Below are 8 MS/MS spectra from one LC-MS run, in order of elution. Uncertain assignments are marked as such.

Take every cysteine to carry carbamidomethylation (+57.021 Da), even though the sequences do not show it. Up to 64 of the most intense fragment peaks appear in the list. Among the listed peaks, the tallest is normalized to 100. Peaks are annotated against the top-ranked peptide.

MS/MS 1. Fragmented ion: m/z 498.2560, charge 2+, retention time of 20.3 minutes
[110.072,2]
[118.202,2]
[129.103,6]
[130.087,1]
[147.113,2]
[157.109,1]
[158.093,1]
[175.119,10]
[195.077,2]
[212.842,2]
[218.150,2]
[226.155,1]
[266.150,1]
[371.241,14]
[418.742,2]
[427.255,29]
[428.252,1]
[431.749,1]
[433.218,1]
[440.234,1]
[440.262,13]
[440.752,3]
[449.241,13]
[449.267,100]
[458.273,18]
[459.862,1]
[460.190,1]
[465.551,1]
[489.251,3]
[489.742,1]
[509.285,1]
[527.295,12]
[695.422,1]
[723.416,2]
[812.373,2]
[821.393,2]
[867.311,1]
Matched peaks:
ion	m/z
y1-H2O	157.109
y1-NH3	158.093
y1	175.119
y3	371.241
b4-H2O	440.262
precursor-H3PO4 2+	449.267
b4	458.273
precursor-H2O 2+	489.251
precursor-NH3 2+	489.742
b5-H3PO4	527.295
b7-H3PO4	723.416
b7	821.393
Plausible peptides:
1. RLSTS[+79.9663]PVR: 0.75
2. RLST[+79.9663]SPVR: 0.10
3. something unlisted: 0.15
Localization is not certain.

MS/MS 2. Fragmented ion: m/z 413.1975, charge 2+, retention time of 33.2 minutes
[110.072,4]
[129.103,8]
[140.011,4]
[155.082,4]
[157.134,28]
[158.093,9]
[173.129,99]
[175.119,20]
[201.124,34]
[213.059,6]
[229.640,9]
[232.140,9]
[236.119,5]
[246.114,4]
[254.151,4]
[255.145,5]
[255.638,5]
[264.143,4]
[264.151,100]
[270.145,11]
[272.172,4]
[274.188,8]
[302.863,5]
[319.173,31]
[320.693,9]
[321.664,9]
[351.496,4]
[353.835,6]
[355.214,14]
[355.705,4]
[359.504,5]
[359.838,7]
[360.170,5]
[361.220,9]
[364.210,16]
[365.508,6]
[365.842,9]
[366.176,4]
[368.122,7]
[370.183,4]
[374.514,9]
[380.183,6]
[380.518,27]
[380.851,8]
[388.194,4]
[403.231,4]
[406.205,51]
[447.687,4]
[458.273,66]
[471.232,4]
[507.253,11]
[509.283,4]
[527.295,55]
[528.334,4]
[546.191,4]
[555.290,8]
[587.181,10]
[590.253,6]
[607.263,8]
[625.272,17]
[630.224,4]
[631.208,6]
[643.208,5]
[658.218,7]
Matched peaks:
ion	m/z
y1-NH3	158.093
a2	173.129
y1	175.119
b2	201.124
y4 2+	229.640
y5-H3PO4 2+	264.151
b3-H3PO4	270.145
y2	274.188
y6-H3PO4 2+	320.693
y3	361.220
precursor-H3PO4 2+	364.210
b3	368.122
y4	458.273
y5-H3PO4	527.295
y5-H2O	607.263
y5	625.272
Plausible peptides:
1. SLS[+79.9663]PSVR: 0.99
Calculated monoisotopic mass: 824.3793 Da | Share of listed intensity explained: 55%

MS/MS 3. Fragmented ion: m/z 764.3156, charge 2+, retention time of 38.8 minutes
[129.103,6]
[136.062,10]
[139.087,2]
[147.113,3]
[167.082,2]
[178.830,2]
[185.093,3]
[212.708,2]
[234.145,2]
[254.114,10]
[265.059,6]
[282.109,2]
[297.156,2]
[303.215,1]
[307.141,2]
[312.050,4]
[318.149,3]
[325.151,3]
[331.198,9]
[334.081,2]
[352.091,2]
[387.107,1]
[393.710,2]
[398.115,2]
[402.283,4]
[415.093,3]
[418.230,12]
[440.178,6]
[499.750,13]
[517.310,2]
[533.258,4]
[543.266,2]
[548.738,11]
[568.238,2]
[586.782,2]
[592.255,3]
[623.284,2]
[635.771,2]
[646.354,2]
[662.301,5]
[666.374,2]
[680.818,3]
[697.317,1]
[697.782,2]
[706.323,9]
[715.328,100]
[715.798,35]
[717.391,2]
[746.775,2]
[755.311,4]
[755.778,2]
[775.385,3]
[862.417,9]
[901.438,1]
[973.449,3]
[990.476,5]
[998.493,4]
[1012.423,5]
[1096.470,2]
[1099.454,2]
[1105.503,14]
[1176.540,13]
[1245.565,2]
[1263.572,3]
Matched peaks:
ion	m/z
y1-H2O	129.103
y1	147.113
b2-H3PO4	167.082
internal-PS	185.093
y2	234.145
b3-H3PO4	254.114
b2	265.059
b4-H3PO4	325.151
y3	331.198
b3-H2O	334.081
b3	352.091
y4	418.230
b5-H3PO4	440.178
y5	533.258
b6-H3PO4	568.238
y12-H2O 2+	623.284
y6	662.301
y13 2+	680.818
precursor-H3PO4 2+	715.328
precursor-H2O 2+	755.311
y7	775.385
y8	862.417
y9-NH3	973.449
y9	990.476
b10-H3PO4	1012.423
b11-H3PO4	1099.454
y10	1105.503
y11	1176.540
y12-H2O	1245.565
y12	1263.572
Plausible peptides:
1. S[+79.9663]PSADQSLEDSPSK: 0.99
Calculated monoisotopic mass: 1526.6138 Da | Share of listed intensity explained: 64%

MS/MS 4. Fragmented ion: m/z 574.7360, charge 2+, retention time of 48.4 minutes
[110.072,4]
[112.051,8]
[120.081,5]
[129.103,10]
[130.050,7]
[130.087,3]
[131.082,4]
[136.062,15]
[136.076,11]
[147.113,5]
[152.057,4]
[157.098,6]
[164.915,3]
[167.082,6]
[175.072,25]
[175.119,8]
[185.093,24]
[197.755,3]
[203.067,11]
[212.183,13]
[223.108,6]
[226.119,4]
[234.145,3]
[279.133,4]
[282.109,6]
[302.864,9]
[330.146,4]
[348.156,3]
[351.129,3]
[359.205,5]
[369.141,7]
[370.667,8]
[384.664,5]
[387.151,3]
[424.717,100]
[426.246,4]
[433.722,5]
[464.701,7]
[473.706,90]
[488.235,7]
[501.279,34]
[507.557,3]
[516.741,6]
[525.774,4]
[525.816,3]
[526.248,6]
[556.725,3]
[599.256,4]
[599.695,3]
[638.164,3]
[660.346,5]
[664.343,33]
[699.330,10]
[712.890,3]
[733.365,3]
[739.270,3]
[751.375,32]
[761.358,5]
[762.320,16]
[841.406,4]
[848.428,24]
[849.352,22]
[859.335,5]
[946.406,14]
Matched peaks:
ion	m/z
Imm-Y	136.076
internal-SP-CO	157.098
internal-SP-H2O	167.082
a2	175.072
y1	175.119
internal-SP	185.093
b2	203.067
b3-H2O	282.109
internal-PSY-H2O	330.146
internal-PSY	348.156
b4-H2O	369.141
b4	387.151
y8-H3PO4 2+	424.717
y8-H2O 2+	464.701
y8 2+	473.706
y5-H3PO4	501.279
y5	599.256
y6-H3PO4	664.343
y7-H3PO4	751.375
y6	762.320
y8-H3PO4	848.428
y7	849.352
y8	946.406
Plausible peptides:
1. DSPSYGSLS[+79.9663]R: 0.50
2. DSPSYGS[+79.9663]LSR: 0.45
Localization is not certain.

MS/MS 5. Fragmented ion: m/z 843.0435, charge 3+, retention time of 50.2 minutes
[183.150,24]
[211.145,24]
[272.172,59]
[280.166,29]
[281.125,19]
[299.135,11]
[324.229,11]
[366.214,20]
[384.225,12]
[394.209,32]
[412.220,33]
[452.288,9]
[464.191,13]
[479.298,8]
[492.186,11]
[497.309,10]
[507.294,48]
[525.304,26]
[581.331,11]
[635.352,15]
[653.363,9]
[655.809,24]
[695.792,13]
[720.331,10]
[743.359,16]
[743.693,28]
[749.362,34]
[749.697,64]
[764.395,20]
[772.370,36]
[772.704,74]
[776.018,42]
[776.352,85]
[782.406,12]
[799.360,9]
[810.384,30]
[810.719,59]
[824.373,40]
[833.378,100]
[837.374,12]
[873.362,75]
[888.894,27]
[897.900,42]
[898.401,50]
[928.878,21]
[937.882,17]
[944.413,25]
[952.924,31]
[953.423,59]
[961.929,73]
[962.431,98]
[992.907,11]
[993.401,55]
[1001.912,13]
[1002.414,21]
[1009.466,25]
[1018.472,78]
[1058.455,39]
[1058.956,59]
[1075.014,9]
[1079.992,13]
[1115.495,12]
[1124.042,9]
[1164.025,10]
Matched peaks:
ion	m/z
y2	272.172
b4-H2O	281.125
b4	299.135
internal-PII	324.229
a5	384.225
b5-H2O	394.209
b5	412.220
internal-PIIQ	452.288
a6	497.309
b6-H2O	507.294
b6	525.304
internal-PIIQE	581.331
b7-H2O	635.352
b7	653.363
y11 2+	695.792
b8-H2O	764.395
y19 3+	776.018
y19 3+ isotope	776.352
b8	782.406
precursor-H3PO4 3+	810.384
precursor-H3PO4 3+ isotope	810.719
y14-H3PO4 2+	824.373
precursor-NH3 3+	837.374
y14 2+	873.362
y15-H3PO4 2+	888.894
y15-H2O 2+	928.878
y15 2+	937.882
y16-H3PO4 2+	952.924
y16-H3PO4 2+ isotope	953.423
y16-H2O 2+	992.907
y16-NH3 2+	993.401
y16 2+	1001.912
y16 2+ isotope	1002.414
y17-H3PO4 2+	1009.466
y17 2+	1058.455
y17 2+ isotope	1058.956
Plausible peptides:
1. GGSPIIQEPEEPSEHREESS[+79.9663]PR: 0.70
2. GGSPIIQEPEEPS[+79.9663]EHREESSPR: 0.10
3. GGSPIIQEPEEPSEHREES[+79.9663]SPR: 0.10
Localization is not certain.

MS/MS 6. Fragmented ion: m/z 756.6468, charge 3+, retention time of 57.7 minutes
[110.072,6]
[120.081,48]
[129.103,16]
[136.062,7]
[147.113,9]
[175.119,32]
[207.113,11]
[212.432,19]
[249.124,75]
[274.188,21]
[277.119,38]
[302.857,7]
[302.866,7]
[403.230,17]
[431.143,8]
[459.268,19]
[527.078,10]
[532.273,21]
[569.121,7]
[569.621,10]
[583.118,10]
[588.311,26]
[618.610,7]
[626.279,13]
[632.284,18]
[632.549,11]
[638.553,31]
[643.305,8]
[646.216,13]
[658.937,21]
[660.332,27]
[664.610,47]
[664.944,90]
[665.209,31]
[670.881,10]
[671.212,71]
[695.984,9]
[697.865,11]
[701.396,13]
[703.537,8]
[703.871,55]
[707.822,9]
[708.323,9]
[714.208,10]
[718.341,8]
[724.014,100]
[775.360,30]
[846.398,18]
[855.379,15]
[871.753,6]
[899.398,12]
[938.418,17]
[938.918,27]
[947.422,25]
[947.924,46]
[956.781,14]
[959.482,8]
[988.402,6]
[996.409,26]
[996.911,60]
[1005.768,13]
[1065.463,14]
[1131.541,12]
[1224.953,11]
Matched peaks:
ion	m/z
Imm-H	110.072
Imm-F	120.081
y1	175.119
a2	249.124
b2	277.119
y4	459.268
y5	588.311
y18 3+	664.610
y18 3+ isotope	664.944
y6	701.396
y16-H3PO4 2+	855.379
y18-H3PO4 2+	947.422
y18-H3PO4 2+ isotope	947.924
y18 2+	996.409
y18 2+ isotope	996.911
y11	1131.541
Plausible peptides:
1. FEPSS[+79.9663]DEHQGGSNDIEGINR: 0.75
2. FEPSSDEHQGGS[+79.9663]NDIEGINR: 0.10
3. something unlisted: 0.15
Localization is not certain.

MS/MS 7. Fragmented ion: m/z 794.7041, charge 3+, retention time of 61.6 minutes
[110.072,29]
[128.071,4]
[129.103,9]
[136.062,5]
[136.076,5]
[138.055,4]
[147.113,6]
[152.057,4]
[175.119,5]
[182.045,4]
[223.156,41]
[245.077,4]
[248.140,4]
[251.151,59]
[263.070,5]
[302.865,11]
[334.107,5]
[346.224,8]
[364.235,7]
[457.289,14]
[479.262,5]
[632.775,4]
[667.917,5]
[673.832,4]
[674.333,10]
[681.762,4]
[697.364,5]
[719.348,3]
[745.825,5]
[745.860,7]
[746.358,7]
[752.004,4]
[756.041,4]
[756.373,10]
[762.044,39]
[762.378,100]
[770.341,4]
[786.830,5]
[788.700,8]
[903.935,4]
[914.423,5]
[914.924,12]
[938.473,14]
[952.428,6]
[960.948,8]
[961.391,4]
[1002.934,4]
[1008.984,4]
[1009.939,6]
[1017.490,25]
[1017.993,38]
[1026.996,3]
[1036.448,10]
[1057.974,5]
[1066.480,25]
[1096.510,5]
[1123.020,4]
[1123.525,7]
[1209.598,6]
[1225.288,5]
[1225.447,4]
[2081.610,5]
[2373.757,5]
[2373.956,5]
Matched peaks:
ion	m/z
Imm-H	110.072
y1-H2O	129.103
y1	147.113
a2	223.156
b2	251.151
b3-H2O	346.224
b3	364.235
y4	457.289
b4	479.262
b13 2+	673.832
b8-H2O	719.348
precursor-H3PO4 3+	762.044
precursor-H3PO4 3+ isotope	762.378
precursor-H2O 3+	788.700
b18-H3PO4 2+	914.423
y9-H3PO4	938.473
y18 2+	952.428
y19-H3PO4 2+	960.948
b19-H2O 2+	1002.934
y19 2+	1009.939
y20-H3PO4 2+	1017.490
y20-H3PO4 2+ isotope	1017.993
y9	1036.448
y20-NH3 2+	1057.974
y20 2+	1066.480
y21 2+	1123.020
y21 2+ isotope	1123.525
b12	1209.598
Plausible peptides:
1. HILDGGSGVIMEHPGEES[+79.9663]PGRK: 0.90
Calculated monoisotopic mass: 2381.0835 Da | Share of listed intensity explained: 72%

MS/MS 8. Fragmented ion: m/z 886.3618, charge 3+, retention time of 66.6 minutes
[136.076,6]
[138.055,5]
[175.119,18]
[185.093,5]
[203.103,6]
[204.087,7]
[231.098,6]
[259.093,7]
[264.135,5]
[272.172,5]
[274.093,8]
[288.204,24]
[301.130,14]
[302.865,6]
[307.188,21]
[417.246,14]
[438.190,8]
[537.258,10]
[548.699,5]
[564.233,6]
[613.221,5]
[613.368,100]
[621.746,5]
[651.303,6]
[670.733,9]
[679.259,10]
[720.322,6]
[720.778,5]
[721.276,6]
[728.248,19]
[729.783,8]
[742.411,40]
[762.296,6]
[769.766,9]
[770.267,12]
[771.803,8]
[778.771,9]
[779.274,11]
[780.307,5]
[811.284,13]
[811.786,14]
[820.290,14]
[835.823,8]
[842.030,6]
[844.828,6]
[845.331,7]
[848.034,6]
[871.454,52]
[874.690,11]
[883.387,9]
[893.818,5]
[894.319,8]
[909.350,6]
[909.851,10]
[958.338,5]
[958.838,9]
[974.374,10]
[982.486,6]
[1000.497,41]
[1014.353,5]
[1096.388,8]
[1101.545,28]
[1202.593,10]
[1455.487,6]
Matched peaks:
ion	m/z
Imm-Y	136.076
y1	175.119
internal-TT-H2O	185.093
internal-TT	203.103
internal-TE	231.098
internal-EE	259.093
y2	288.204
b2	301.130
y5 2+	307.188
y3	417.246
b3	438.190
b4	537.258
b8 2+	548.699
b9-H3PO4 2+	564.233
b9 2+	613.221
y5	613.368
b10-H3PO4 2+	621.746
b5	651.303
b10 2+	670.733
b11-H3PO4 2+	679.259
b6-H3PO4	720.322
b11 2+	728.248
b12-H3PO4 2+	729.783
y6	742.411
b12-H2O 2+	769.766
b12-H2O 2+ isotope	770.267
b12 2+	778.771
b12 2+ isotope	779.274
b13-H3PO4 2+	780.307
b13-H2O 2+	820.290
b14-H3PO4 2+	844.828
b14-H3PO4 2+ isotope	845.331
y7	871.454
b7-H3PO4	883.387
b14 2+	893.818
b14 2+ isotope	894.319
b15-H3PO4 2+	909.350
b15-H3PO4 2+ isotope	909.851
b15 2+	958.338
b15 2+ isotope	958.838
y8-H2O	982.486
y8	1000.497
b16-NH3 2+	1014.353
b8	1096.388
y9	1101.545
y10	1202.593
b11	1455.487
Plausible peptides:
1. YHHVNS[+79.9663]YDEDDTTEEEPVEIR: 0.99
Calculated monoisotopic mass: 2656.0603 Da | Share of listed intensity explained: 83%

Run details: The sample analysed here came from Homo sapiens. Experimental condition: material: brain tissue, entorhinal cortex; clinical group: Alzheimer's disease (Braak stage III-IV); extract: Fe(III)-IMAC phosphopeptide enrichment. Proteins were subjected to digestion with trypsin. The measurements used Q Exactive HF as the mass spectrometer and HCD for fragmentation.